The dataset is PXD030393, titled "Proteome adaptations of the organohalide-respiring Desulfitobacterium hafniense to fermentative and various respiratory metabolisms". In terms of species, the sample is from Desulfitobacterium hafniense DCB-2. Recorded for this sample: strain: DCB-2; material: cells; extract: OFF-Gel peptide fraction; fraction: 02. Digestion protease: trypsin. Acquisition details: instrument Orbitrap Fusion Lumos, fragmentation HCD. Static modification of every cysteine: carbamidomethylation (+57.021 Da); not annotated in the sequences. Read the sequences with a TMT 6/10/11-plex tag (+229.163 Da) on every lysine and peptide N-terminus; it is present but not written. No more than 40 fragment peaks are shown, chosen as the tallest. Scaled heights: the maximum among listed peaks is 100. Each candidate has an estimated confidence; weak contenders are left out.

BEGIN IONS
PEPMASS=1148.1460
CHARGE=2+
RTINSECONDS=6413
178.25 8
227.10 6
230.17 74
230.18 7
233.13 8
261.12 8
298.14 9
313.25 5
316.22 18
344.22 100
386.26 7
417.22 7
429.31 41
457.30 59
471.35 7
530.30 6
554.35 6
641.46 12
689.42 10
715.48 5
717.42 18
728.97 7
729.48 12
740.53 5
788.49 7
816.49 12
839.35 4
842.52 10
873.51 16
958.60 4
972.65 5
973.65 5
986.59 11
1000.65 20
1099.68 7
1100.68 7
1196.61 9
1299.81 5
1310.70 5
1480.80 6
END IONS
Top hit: NLPYVGILKPEAYSSEG
Match confidence: secure, 99%
PTMs: only the fixed ones; Formula: C100[13C]8H169N21[15N]2O31; Monoisotopic mass: 2294.2564 Da; Mass error: +9.2 ppm; Matched intensity: 84%; Protein: Hypoxanthine phosphoribosyltransferase (Dhaf_1437, B8FNW6); Location: 165-181; Observed mass: 2294.277 Da; Residues whose order the peaks leave open: P10-G17
Fragment annotation: internal PE 227.10, whole tag 230.17, internal PY-CO 233.13, internal PY 261.12, internal PEA 298.14, a1 316.22, b1 344.22, internal PYVG 417.22, a2 429.31, b2 457.30, internal LK 471.35, internal PYVGI 530.30, b3 554.35, internal GILK 641.46, a4 689.42, b4 717.42, b9^2 728.97, b9^2 isotope 729.48, a5 788.49, b5 816.49, y8 839.35, b6 873.51, a7 958.60, b7 986.59, b8 1099.68, b8 isotope 1100.68, y9 1196.61